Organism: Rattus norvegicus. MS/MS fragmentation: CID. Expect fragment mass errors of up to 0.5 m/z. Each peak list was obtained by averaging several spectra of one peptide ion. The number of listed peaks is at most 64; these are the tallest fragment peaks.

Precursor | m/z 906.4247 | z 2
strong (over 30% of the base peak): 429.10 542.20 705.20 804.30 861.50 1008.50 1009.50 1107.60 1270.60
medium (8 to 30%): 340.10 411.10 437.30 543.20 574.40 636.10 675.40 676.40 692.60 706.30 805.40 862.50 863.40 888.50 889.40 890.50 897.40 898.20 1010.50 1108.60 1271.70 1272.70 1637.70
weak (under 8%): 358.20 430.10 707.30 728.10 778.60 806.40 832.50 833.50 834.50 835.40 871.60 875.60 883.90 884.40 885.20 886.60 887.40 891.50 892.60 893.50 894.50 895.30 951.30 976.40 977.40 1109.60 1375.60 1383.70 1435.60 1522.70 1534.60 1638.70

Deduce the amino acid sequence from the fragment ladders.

The 2+ precursor at m/z 906.4247 corresponds to a neutral mass of 1810.835 Da.

y series, reading in from the C-terminus, initial value water plus a proton (19.018):
y 437.30: +418.28 = a gap of unknown composition
y 574.40: +137.10 = H
y 675.40: +101.00 = T
y 804.30: +128.90 = E
y 861.50: +57.20 = G
y 1008.50: +147.00 = F
y 1107.60: +99.10 = V
y 1270.60: +163.00 = Y
y 1383.70: +113.10 = L/I
End of the y ladder to MH+: 428.14 = a gap of unknown composition

b series from the N-terminal end, starting value H+ (1.007):
b 358.20: +357.19 = a gap of unknown composition
b 429.10: +70.90 = A
b 542.20: +113.10 = L/I
b 705.20: +163.00 = Y
b 951.30: +246.10 = a gap that could be D + M, or F + V, or M(+15.99) + V
b 1375.60: +424.30 = a gap of unknown composition
b 1522.70: +147.10 = F
b 1637.70: +115.00 = D
End of the b ladder to MH+ - H2O: 156.13 = R

Together the steps give (357.19 Da)ALYVFGETHFDR, with each open stretch written as its mass. Read L as L or I.

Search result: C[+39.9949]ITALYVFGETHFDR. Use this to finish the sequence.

357.19 = C[+39.9949]IT (calculated 357.136)
Calculated mass 1810.835 Da; observed 1810.835 Da.

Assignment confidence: 0.99
Ions assigned:
y3: 437.30
y4: 574.40
y5: 675.40
y6: 804.30
y7: 861.50
y8: 1008.50
y9: 1107.60
y10: 1270.60
y10 2+: 636.10
y11: 1383.70
y11 2+: 692.60
y12 2+: 728.10
y13 2+: 778.60
b3: 358.20
b4: 429.10
b5: 542.20
b6: 705.20
b8: 951.30
b12: 1375.60
b13: 1522.70
b14: 1637.70
b3-H2O: 340.10
b4-H2O: 411.10
precursor-H2O 2+: 897.40
b4 isotope: 430.10
b5 isotope: 543.20
y5 isotope: 676.40
b6 isotope: 706.30
y6 isotope: 805.40
y7 isotope: 862.50
y8 isotope: 1009.50
y9 isotope: 1108.60
y10 isotope: 1271.70
b14 isotope: 1638.70